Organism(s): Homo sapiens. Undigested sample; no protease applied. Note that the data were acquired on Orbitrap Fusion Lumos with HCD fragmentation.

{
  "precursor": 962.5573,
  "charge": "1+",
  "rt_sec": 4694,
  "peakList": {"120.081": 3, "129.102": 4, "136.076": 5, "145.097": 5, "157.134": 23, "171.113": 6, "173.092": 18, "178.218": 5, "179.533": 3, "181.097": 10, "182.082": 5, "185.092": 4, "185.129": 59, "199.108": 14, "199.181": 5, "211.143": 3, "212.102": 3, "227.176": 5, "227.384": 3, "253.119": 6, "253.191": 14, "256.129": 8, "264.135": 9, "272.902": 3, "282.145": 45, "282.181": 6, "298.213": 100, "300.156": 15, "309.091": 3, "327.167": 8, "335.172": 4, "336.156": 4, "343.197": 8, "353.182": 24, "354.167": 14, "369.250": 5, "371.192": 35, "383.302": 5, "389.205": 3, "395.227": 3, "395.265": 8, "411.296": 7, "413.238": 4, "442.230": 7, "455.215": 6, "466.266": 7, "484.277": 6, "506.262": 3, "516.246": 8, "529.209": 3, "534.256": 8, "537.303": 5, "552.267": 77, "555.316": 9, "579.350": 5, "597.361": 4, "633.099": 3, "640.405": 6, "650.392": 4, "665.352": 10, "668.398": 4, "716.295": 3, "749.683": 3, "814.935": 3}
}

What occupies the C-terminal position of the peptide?
Y, that is, tyrosine.

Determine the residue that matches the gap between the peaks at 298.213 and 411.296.
Observed difference: 113.083. Matching residue: leucine or isoleucine (L/I). Residue mass: 113.084.

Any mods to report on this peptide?
No, none to report.

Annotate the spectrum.
ion	m/z
y1	182.082
y2	253.119
y3	354.167
y4	455.215
y5	552.267
y6	665.352
b2	185.129
b3	298.213
b4	411.296
y3-H2O	336.156
y5-H2O	534.256
a2	157.134
a4	383.302
int TA-CO	145.097
int PT-CO	171.113
int TA	173.092
int PT-H2O	181.097
int PT	199.108
int IL-CO	199.181
int LP	211.143
int IL	227.176
int PTT-H2O	282.145
int PTT	300.156
int PTTA	371.192
int LPTT	413.238
imm Y	136.076

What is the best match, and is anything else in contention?
AILLPTTAY (confidence 99%)

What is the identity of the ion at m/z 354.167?
That peak, m/z 354.167, is y3: the last 3 residues (TAY), charge 1+.